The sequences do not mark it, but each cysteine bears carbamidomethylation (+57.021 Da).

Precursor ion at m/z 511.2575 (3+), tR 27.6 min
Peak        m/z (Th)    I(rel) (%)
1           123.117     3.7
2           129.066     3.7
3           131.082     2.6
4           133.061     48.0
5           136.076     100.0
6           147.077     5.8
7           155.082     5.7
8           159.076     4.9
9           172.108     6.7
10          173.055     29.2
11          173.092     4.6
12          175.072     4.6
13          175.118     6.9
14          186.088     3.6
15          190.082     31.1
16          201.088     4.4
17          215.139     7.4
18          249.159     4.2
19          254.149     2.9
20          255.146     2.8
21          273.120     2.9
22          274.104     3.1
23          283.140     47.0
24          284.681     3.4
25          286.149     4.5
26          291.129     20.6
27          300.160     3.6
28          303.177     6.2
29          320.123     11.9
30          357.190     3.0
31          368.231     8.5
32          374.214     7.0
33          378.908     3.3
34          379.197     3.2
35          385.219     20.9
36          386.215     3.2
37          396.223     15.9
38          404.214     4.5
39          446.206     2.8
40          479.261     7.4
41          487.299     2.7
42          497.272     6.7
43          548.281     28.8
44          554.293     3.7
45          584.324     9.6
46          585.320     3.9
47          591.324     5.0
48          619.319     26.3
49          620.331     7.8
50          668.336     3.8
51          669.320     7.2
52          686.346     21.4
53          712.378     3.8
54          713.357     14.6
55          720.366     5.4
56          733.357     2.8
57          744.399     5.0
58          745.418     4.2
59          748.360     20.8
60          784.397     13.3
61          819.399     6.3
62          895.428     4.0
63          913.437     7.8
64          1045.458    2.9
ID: RIDYAEAEN[Ammonia-loss]LAQR 40%
Peak labels: 136.076 imm. Y | 173.092 internal-AE-CO | 175.118 y1 | 201.088 internal-AE | 286.149 y2-NH3 | 303.177 y2 | 357.190 y3-NH3 | 374.214 y3 | 385.219 b3 | 487.299 y4 | 548.281 b4 | 591.324 a5 | 619.319 b5 | 713.357 y6 | 720.366 a6 | 748.360 b6 | 784.397 y7 | 819.399 b7 | 895.428 y8-H2O | 913.437 y8 | 1045.458 b9

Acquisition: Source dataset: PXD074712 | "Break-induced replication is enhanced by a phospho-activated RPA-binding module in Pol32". Species in the dataset: Escherichia coli and Saccharomyces cerevisiae. The sample: material: recombinant Trx-Pol32 RBM (aa 248-264) fusion protein expressed in E. coli; treatment: in vitro kinase reaction with TAP-tagged Rim11. Digestion of the proteins employed trypsin. Note that the data were acquired on Orbitrap Exploris 480 with HCD fragmentation.